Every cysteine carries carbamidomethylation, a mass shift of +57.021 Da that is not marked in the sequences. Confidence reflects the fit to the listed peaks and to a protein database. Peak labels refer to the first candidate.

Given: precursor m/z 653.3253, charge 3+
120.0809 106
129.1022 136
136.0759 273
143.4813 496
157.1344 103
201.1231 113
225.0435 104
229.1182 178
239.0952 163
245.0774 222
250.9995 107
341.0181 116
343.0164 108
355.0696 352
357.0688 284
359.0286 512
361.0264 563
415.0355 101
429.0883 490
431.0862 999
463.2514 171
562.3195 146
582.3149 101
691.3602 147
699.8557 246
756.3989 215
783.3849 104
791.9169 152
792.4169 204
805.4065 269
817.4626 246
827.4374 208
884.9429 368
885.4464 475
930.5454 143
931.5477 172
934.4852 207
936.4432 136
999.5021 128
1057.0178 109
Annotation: none
Peptide: no confident match
Measured neutral mass: 1956.954 Da

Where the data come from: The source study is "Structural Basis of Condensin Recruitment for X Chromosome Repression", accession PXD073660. Species sampled: Caenorhabditis elegans. Peptides were generated by digestion with trypsin. The spectra were recorded on Orbitrap Ascend.